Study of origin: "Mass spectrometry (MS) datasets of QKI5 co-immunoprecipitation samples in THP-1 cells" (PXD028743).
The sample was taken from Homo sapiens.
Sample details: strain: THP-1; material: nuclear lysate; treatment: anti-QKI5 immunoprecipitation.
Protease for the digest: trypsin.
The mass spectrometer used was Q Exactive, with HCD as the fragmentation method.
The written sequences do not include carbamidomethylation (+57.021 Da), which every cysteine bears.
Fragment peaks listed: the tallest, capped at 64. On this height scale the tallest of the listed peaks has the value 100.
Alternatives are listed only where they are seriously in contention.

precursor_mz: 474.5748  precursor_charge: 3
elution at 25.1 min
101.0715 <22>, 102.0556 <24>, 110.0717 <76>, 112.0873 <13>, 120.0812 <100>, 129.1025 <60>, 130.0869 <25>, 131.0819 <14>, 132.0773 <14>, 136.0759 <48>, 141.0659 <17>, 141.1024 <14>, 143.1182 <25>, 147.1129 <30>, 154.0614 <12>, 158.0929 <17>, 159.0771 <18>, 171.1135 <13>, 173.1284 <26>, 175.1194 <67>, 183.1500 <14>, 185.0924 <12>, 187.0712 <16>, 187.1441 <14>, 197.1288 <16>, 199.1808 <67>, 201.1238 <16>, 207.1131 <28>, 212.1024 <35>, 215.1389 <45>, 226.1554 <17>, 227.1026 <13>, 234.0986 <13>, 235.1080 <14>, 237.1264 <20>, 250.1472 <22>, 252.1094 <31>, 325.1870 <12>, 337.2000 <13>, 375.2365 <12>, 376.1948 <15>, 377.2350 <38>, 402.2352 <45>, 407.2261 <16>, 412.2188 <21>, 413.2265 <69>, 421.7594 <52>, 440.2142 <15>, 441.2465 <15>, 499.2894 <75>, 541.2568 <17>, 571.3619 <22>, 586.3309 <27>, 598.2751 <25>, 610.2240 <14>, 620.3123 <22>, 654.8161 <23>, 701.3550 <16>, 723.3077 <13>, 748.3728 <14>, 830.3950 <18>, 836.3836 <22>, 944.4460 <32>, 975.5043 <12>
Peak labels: 175.1194 is y1+ +R, 376.1948 is y3+ +SN, 237.1264 is y4++ +P, 586.3309 is y5+ +L, 701.3550 is y6+ +D, 830.3950 is y7+ +E, 944.4460 is y8+ +N, 541.2568 is y9++ +H, 598.2751 is y11++ +GG, 654.8161 is y12++ +L, 836.3836 is b8+, 158.0929 is y1-NH3+, 199.1808 is a2+, 252.1094 is internal GGH, 412.2188 is internal LPSN, 102.0556 is imm E, 110.0717 is imm H, 112.0873 is imm R-NH3
Assignment: LLGGHNEDLPSNR
How sure: high, 99%
PTMs: none
Chemical formula: C59H96N20O21
Calculated mass: 1420.7059 Da
Error: -2.3 ppm
Intensity explained: 31%
Backbone bonds with an ion: 10 of 12
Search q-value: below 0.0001
Source protein: BUD13 homolog (BUD13, Q9BRD0)
Location: 105-117
Measured neutral mass: 1420.703 Da
Order not fixed by the main ion series: S11-N12